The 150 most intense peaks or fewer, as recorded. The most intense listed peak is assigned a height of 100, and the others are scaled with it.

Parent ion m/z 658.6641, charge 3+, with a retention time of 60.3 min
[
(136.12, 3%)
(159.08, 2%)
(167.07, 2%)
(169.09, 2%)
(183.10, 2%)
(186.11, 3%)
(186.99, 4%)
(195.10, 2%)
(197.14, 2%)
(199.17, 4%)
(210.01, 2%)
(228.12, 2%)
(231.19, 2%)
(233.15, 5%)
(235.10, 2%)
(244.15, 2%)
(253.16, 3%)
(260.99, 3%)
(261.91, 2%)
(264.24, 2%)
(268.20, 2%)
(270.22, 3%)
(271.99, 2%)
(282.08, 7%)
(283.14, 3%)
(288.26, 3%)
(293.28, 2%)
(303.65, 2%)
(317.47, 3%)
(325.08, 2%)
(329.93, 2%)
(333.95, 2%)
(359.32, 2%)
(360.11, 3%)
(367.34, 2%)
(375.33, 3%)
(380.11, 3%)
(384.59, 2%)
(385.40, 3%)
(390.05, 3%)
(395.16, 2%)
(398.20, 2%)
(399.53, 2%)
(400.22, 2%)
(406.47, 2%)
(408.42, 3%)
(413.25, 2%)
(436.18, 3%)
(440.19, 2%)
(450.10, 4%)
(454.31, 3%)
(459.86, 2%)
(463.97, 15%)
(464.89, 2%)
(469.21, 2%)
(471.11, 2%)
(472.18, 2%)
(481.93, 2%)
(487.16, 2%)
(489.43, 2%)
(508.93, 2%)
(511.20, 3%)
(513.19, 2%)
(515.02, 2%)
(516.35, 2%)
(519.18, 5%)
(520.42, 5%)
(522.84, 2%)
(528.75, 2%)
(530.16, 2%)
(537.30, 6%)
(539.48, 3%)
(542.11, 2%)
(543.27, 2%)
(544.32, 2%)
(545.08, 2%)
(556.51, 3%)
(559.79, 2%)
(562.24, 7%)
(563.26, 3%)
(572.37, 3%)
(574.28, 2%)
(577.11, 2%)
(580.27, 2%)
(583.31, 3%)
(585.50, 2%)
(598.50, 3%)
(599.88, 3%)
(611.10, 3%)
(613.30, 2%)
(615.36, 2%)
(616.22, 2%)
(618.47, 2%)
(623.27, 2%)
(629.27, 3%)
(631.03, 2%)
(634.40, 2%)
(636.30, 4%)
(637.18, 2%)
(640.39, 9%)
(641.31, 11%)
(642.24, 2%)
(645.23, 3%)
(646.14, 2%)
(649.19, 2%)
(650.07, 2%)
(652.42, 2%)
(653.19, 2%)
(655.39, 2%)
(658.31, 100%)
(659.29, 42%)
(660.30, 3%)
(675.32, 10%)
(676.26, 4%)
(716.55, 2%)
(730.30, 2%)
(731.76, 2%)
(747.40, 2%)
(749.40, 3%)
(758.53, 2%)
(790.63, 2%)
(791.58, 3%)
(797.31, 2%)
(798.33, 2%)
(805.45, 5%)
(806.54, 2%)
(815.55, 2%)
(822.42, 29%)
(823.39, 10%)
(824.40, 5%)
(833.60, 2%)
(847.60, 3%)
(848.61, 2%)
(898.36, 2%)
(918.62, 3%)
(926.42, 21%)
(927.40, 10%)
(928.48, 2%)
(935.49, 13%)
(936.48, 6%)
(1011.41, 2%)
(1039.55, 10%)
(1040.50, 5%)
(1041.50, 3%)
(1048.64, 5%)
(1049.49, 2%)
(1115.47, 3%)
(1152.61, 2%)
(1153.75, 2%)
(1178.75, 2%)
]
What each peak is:
y5: 562.24
y6: 675.32
y7: 822.42
y8: 935.49
y9: 1048.64
b3: 282.08
b6: 537.30
b8: 797.31
b9: 926.42
b9(2+): 463.97
b10: 1039.55
b11: 1152.61
y2-18: 186.11
b10-18(2+): 511.20
b12-18(2+): 641.31
immonium Y: 136.12
y5 iso1: 563.26
y6 iso1: 676.26
y7 iso1: 823.39
b9 iso1: 927.40
y8 iso1: 936.48
b10 iso1: 1040.50
y9 iso1: 1049.49
b11 iso1: 1153.75
Proposed sequence: SGHPASPYEIIFLRDSQG
Confidence: near certain
PTMs: none
Precursor mass error: +3.1 ppm
Backbone bonds with an ion: 8 of 17
Neutral mass: 1972.970 Da
Peptide ends: one end was not made by the enzyme
Order not shown by the fragments: S1-H3, P4-S6, P7-Y8, R14-G18

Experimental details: Sample: Sus scrofa domesticus. Recorded for this sample: strain: Duroc; material: seminal plasma extracellular vesicles; method: nano-LC C18, Orbitrap Fusion Lumos, positive mode, data-dependent acquisition. Protein cleavage by trypsin. Fragmentation method: HCD. Low-resolution MS/MS; allow 0.5 m/z on fragment masses.